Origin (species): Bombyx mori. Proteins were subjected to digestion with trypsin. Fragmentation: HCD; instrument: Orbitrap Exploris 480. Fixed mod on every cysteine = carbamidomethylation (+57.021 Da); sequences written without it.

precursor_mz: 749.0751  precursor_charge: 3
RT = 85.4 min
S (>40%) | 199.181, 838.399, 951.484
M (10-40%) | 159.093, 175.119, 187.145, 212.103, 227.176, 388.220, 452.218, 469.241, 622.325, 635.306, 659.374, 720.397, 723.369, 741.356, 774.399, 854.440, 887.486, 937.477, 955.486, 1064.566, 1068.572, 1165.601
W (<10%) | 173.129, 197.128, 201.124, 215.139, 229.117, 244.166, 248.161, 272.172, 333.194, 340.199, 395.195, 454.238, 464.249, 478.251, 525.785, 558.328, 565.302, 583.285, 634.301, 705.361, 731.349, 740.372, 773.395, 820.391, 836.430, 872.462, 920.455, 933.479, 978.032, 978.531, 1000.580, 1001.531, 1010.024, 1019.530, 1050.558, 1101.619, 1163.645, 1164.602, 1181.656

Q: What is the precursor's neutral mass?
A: 2244.203 Da, calculated as (m/z − 1.00728) × 3.

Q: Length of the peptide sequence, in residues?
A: Peptide length = 21 residues.

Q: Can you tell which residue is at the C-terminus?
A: K (lysine).

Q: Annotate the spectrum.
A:
248.161: y2
395.195: y3
452.218: y4
565.302: y5
622.325: y6
723.369: y7
838.399: y8
951.484: y9
1064.566: y10
1010.024: y19²⁺
227.176: b2
1181.656: b11
388.220: y4-CH4SO
558.328: y6-CH4SO
659.374: y7-CH4SO
705.361: y7-H2O
820.391: y8-H2O
887.486: y9-CH4SO
933.479: y9-H2O
1101.619: y11-CH4SO
774.399: y15-H2O²⁺
978.032: y19-CH4SO²⁺
1163.645: b11-H2O
199.181: a2
187.145: int. TL-CO
197.128: int. TL-H2O
201.124: int. ID-CO
212.103: int. PN
215.139: int. TL
229.117: int. ID
340.199: int. PNK
454.238: int. PNKN
583.285: int. PNKNE
978.531: y19-CH4SO²⁺ iso1

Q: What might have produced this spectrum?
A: IIPNKNEGTLTIIDTGIGM(ox)TK
Confidence: 0.99

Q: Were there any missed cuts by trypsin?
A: 1 missed: after K5.